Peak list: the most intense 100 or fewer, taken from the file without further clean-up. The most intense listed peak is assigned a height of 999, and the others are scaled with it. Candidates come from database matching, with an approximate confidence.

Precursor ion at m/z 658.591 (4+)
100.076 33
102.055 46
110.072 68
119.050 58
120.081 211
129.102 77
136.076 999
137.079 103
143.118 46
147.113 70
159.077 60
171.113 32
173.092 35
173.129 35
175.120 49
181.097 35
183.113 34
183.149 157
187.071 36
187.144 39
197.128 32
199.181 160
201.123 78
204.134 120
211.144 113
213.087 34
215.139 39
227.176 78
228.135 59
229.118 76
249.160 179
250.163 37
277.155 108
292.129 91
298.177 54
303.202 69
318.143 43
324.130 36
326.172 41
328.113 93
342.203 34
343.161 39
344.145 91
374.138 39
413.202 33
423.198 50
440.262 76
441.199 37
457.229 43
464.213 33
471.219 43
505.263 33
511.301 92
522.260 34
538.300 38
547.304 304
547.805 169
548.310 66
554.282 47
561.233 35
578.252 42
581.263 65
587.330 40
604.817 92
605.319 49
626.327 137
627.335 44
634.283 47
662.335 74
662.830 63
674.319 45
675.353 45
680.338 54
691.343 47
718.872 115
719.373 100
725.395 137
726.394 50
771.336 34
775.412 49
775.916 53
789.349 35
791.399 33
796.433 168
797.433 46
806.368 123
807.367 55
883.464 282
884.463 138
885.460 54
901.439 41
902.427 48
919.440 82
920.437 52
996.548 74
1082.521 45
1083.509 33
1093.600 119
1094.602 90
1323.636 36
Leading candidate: ATYQNLDIYLLDDPLSAVDAHVGK
Confidence: 0.99
Not ruled out: none found
PTMs: none
Bond coverage: 20 of 23
Observed mass: 2630.335 Da
Ion assignments:
- imm H, 110.072
- y1-H2O+, 129.102
- imm Y, 136.076
- imm Y iso1, 137.079
- internal-AV-CO, 143.118
- y1+, 147.113
- internal-SA, 159.077
- internal-AV, 171.113
- b2+, 173.092
- internal-LS-CO, 173.129
- internal-LS-H2O, 183.113
- internal-PL-CO, 183.149
- internal-DA, 187.071
- internal-LL-CO, 199.181
- internal-LS, 201.123
- y2+, 204.134
- internal-PL, 211.144
- internal-DP, 213.087
- internal-LL, 227.176
- internal-NL, 228.135
- internal-LD, 229.118
- internal-IY-CO, 249.160
- internal-IY-CO iso1, 250.163
- internal-IY, 277.155
- internal-YQ, 292.129
- internal-PLS, 298.177
- y3+, 303.202
- b3-H2O+, 318.143
- internal-DAH, 324.130
- internal-DPL, 326.172
- internal-DDP, 328.113
- internal-LDI, 342.203
- internal-NLD, 343.161
- internal-LDD, 344.145
- internal-DPLS, 413.202
- internal-VDAH, 423.198
- y4+, 440.262
- internal-LDDP, 441.199
- internal-LLDD, 457.229
- b4+, 464.213
- internal-QNLD, 471.219
- internal-LDIY, 505.263
- y5+, 511.301
- y11-H2O++, 538.300
- y11++, 547.304
- y11++ iso1, 547.805
- y11++ iso2, 548.310
- b5-NH3+, 561.233
- b5+, 578.252
- y12++, 604.817
- y12++ iso1, 605.319
- y6+, 626.327
- y6+ iso1, 627.335
- y13++, 662.335
- b6-NH3+, 674.319
- b6+, 691.343
- y14++, 718.872
- y14++ iso1, 719.373
- y7+, 725.395
- y7+ iso1, 726.394
- y15++, 775.412
- y15++ iso1, 775.916
- b7-NH3+, 789.349
- y8+, 796.433
- y8+ iso1, 797.433
- b7+, 806.368
- b7+ iso1, 807.367
- y9+, 883.464
- y9+ iso1, 884.463
- y9+ iso2, 885.460
- b8-H2O+, 901.439
- b8-NH3+, 902.427
- y10+, 996.548
- b9+, 1082.521
- y11+, 1093.600
- y11+ iso1, 1094.602

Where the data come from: The sample was prepared from Homo sapiens. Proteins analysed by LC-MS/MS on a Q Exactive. Sample conditions: method: Q Exactive, LC-MS/MS. Enzyme used for proteolysis: trypsin. Dissociation method: HCD.